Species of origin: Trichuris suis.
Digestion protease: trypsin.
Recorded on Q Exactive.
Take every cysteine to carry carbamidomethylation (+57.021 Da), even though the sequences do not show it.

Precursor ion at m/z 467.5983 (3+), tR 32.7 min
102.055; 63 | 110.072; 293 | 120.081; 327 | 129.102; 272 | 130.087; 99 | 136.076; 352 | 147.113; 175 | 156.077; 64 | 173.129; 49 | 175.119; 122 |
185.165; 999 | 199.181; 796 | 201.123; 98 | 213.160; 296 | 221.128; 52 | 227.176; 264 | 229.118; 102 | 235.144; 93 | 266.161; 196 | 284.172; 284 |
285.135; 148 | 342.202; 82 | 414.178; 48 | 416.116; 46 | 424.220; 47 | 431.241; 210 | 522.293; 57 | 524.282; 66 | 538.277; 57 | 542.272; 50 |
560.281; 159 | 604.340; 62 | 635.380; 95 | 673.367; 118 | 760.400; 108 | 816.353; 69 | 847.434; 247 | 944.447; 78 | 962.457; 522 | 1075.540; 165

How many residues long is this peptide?
Residue count: 12.

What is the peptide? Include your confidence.
1) VILLDSSLEFHK, secure, 99%

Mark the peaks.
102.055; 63 [immonium E] | 110.072; 293 [immonium H] | 120.081; 327 [immonium F] | 129.102; 272 [y1-18] | 130.087; 99 [y1-17] | 136.076; 352 [unassigned] | 147.113; 175 [y1] | 156.077; 64 [unassigned] | 173.129; 49 [int(SL-28)] | 175.119; 122 [unassigned] |
185.165; 999 [a2] | 199.181; 796 [int(IL-28)] | 201.123; 98 [int(SL)] | 213.160; 296 [b2] | 221.128; 52 [unassigned] | 227.176; 264 [int(IL)] | 229.118; 102 [int(LD)] | 235.144; 93 [unassigned] | 266.161; 196 [y2-18] | 284.172; 284 [y2] |
285.135; 148 [int(FH)] | 342.202; 82 [int(LLD)] | 414.178; 48 [int(EFH)] | 416.116; 46 [unassigned] | 424.220; 47 [y7^2] | 431.241; 210 [y3] | 522.293; 57 [unassigned] | 524.282; 66 [unassigned] | 538.277; 57 [y9^2] | 542.272; 50 [y4-18] |
560.281; 159 [y4] | 604.340; 62 [unassigned] | 635.380; 95 [unassigned] | 673.367; 118 [y5] | 760.400; 108 [y6] | 816.353; 69 [unassigned] | 847.434; 247 [y7] | 944.447; 78 [y8-18] | 962.457; 522 [y8] | 1075.540; 165 [y9]

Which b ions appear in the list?
b2.